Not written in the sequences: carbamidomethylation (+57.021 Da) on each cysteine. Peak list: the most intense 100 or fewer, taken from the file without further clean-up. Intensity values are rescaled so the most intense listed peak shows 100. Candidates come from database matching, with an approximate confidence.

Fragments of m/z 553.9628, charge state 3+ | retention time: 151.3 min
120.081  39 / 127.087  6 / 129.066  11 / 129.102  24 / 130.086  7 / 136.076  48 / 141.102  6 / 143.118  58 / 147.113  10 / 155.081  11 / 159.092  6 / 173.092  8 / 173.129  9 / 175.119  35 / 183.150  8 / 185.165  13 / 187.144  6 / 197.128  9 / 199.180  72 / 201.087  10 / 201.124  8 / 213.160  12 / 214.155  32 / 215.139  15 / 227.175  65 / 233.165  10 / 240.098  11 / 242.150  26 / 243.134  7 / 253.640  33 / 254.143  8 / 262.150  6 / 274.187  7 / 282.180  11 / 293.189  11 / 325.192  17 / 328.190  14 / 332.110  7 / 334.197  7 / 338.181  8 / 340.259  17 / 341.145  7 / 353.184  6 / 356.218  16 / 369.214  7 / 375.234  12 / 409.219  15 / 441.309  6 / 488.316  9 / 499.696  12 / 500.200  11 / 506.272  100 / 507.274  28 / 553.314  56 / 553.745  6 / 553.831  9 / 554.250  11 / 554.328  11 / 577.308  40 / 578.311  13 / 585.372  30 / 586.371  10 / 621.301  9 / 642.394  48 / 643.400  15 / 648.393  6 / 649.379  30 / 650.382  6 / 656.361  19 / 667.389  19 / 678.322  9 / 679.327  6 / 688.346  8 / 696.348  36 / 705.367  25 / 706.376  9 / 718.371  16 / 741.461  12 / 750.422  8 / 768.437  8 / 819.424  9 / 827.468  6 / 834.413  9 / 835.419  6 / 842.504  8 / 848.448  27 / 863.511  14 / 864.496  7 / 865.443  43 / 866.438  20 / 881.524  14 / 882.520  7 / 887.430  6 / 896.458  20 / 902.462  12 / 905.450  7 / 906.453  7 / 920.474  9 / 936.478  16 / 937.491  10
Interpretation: LLELQGTAEQAPFSR
Assignment confidence: secure
Molecular formula: C73H118N20O24
Calculated monoisotopic mass: 1658.8628 Da
Mass error: +2.3 ppm
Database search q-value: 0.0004
Residues the ladder does not order: L4-T7
Identified fragments: 120.08 is imm. F, 175.12 is y1, 199.18 is a2, 227.18 is b2, 253.64 is y4^2, 254.14 is y4^2+i, 262.15 is y2, 353.18 is y6^2, 356.22 is b3, 409.22 is y3, 506.27 is y4, 507.27 is y4+i, 577.31 is y5, 578.31 is y5+i, 688.35 is y6-NH3, 705.37 is y6, 706.38 is y6+i, 834.41 is y7, 835.42 is y7+i, 887.43 is y8-H2O, 905.45 is y8, 906.45 is y8+i

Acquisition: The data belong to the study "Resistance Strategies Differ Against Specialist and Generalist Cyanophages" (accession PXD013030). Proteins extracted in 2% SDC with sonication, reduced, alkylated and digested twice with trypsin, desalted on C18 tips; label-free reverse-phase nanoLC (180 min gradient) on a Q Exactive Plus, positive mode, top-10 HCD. Experimental condition: organism: Synechococcus; treatment: cyanophage infection. The digest was prepared with trypsin. Frag. method: HCD.